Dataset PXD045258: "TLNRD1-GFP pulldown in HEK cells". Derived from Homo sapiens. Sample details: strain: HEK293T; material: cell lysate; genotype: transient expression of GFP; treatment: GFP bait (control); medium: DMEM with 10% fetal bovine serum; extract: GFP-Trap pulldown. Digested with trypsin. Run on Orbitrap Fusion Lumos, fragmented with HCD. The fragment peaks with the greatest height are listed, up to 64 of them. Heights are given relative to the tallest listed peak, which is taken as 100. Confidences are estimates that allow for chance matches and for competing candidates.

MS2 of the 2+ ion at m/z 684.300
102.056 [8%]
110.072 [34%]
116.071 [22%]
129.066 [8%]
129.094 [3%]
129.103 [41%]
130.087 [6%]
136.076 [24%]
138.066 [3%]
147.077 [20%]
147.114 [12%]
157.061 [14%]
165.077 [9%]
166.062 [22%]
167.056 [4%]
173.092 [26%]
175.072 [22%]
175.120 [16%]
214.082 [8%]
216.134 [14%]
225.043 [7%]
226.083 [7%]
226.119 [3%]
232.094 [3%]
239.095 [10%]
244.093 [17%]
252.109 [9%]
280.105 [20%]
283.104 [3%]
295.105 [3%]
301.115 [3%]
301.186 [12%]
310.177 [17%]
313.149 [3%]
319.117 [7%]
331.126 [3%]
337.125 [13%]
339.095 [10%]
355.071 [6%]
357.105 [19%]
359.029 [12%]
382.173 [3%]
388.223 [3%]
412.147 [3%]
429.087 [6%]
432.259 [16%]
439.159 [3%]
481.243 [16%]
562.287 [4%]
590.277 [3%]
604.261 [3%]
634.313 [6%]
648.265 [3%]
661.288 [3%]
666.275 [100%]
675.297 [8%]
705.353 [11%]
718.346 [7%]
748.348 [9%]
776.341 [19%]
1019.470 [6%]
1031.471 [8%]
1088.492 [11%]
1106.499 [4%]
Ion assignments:
110.072,immonium H
138.066,a1
166.062,b1
175.120,y1
252.109,a2
280.105,b2
301.115,int(NDA)
319.117,b3-H2O
331.126,int(ASDG)
337.125,b3
432.259,y4
634.313,y6
675.297,precursor-H2O++
705.353,y7
1031.471,y10
1088.492,y11
Candidates, best first: {"(+27.99)-HNGPNDASDGTVR": 0.85, "something unlisted": 0.15}
Share of listed intensity explained: 25%
Bonds covered: 7 of 12
Measured neutral mass: 1366.585 Da